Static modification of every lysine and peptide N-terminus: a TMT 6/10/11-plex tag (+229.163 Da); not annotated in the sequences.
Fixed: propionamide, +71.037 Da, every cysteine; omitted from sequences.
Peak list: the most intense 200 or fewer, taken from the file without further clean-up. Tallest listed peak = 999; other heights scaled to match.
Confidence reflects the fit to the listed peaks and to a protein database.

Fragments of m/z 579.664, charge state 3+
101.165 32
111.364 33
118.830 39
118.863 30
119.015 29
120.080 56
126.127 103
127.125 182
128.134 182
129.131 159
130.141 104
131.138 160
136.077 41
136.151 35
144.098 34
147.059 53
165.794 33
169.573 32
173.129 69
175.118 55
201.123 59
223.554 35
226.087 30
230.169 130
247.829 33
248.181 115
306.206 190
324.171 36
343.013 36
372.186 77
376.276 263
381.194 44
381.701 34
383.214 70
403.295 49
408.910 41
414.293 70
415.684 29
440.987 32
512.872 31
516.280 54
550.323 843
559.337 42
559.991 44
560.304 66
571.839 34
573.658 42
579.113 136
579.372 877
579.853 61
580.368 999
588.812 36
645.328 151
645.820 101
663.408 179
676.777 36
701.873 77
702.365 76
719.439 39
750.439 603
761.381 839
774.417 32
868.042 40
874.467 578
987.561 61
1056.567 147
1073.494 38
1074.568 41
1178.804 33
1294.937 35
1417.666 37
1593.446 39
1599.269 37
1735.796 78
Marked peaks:
376.276	y1
550.323	y2
663.408	y3
750.439	y4
560.304	b3
761.381	b5
874.467	b6
987.561	b7
1056.567	b8-H2O
573.658	parent-H2O^3+
173.129	internal-LS-CO
201.123	internal-LS
372.186	internal-GSNL
230.169	intact tag
126.127	reporter ion
127.125	reporter ion
128.134	reporter ion
129.131	reporter ion
130.141	reporter ion
131.138	reporter ion
Peptide call: VCGSNLLSICK - 99%
Modifications: only the fixed ones; Intensity explained: 52%; Bonds covered: 7 of 10; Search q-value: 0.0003; Species: Mus musculus; Observed mass: 1735.970 Da; Order not shown by the fragments: V1-G3, S4-N5

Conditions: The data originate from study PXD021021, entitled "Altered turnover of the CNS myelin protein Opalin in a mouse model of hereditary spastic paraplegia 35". Organism: Mus musculus. Recorded for this sample: material: brain myelin; mixed conditions: wild type and FA2H knockout at 6, 13 and 17 months. Cleavage enzyme: trypsin. Acquired on LTQ Orbitrap Velos. Where isotope peaks gave a fragment's charge, it was converted to its singly charged m/z.